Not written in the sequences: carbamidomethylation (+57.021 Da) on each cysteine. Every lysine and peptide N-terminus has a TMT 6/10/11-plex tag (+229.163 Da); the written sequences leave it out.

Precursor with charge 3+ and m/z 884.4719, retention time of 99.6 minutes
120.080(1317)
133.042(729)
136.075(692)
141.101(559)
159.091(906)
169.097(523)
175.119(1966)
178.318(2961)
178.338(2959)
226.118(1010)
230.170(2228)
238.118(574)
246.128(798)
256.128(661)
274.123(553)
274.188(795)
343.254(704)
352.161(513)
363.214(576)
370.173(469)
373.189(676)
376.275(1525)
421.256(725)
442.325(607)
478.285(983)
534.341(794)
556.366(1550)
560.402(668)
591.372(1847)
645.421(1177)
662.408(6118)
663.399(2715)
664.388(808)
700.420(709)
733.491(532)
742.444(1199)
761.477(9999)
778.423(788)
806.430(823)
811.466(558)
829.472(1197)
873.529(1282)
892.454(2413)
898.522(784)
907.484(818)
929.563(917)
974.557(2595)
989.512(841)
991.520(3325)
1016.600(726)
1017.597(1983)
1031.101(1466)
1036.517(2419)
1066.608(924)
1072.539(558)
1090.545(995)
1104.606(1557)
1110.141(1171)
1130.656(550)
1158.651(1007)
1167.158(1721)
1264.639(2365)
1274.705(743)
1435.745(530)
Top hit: TFIAVPASNSGLCIVNDELFVR
Assignment confidence: 99%
Next best: none close
Calculated monoisotopic mass: 2650.3992 Da
Precursor error: -2.0 ppm
Intensity explained: 50%
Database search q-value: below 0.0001
From protein: Nuclear RNA export factor 1 (NXF1, Q9UBU9)
Location: 516-537
Protein's organism: Homo sapiens
Measured neutral mass: 2650.394 Da
Residues whose order the peaks leave open: T1-F2, P6-A7, N9-G11, N16-E18
Peak assignments: 175.12 y1 +R, 274.19 y2 +V, 421.26 y3 +F, 534.34 y4 +L, 892.45 y7 +NDE, 991.52 y8 +V, 1104.61 y9 +I, 1264.64 y10 +C, 478.29 b2 +TF, 591.37 b3 +I, 662.41 b4 +A, 761.48 b5 +V, 929.56 b7 +PA, 1016.60 b8 +S, 1274.71 b11 +NSG, 141.10 int PA-CO, 169.10 int PA, 238.12 int PAS-H2O, 246.13 int LC-CO, 256.13 int PAS, 274.12 int LC, 370.17 int PASN, 373.19 int CIV, 120.08 imm. F, 133.04 imm. C(cam), 230.17 cleaved tag
Looks chimeric with: LVNWSCTLNSAISDIEVDKKELTGR/4 at m/z 884.74, with 442.33 b2, 556.37 b3, 742.44 b4, 829.47 b5, 989.51 b6

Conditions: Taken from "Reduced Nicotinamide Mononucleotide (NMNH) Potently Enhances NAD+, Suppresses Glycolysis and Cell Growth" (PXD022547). The sample was obtained from Homo sapiens. Sample conditions: material: cultured cells. The sample was digested using trypsin. The peptide ions were fragmented by HCD; the mass spectrometer was Orbitrap Fusion Lumos.